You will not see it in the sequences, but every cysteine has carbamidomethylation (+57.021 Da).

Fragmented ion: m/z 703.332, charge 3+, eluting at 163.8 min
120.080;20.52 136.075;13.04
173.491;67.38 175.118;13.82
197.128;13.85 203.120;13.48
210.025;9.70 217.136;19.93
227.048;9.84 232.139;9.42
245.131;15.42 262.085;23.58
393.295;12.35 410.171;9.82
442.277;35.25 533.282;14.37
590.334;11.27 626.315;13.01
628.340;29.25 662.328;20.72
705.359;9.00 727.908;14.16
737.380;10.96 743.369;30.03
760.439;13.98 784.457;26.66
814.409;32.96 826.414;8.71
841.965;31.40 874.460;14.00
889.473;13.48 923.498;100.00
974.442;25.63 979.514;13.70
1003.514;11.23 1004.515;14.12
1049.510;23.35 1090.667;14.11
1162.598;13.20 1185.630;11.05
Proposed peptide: DTNPVVFFDVCADGEPLGR
Conf.: 0.90
Could also be: n/a
Modified residues: only the fixed ones; Chemical formula: C92H138N24O31S; Calculated mass: 2106.9681 Da; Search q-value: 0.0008; Species: Mus musculus; Order taken from the database: D1-V6, F7-V10, G14-E15, P16-L17
Ion assignments: 175.12 (y1); 232.14 (y2); 442.28 (y4); 628.34 (y6); 743.37 (y7); 814.41 (y8); 974.44 (y9); 626.32 (b6); 410.17 (b4-H2O); 705.36 (PVVFFD internal); 120.08 (imm F)
Likely also present: MLLCEAVAAVMAK (2+), giving 245.13 (b2); 590.33 (y6); 760.44 (y8); 1049.51 (y10); 1162.60 (y11)

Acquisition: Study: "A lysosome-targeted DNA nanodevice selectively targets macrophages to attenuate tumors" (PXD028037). Sample origin: Mus musculus. The study asks why tumor-associated macrophages cross-present antigens poorly, linking this to hyperactive lysosomal cysteine protease activity, and tests a lysosome-targeted DNA nanodevice (E64-DNA) that inhibits these proteases in mouse tumor models. Proteomics compared whole-cell lysates of M1 and M2 bone marrow-derived macrophages and sorted M1-like and M2-like tumor-associated macrophages. Proteins were proteolysed with trypsin. MS2 spectra: HCD, acquired on Orbitrap Fusion Lumos.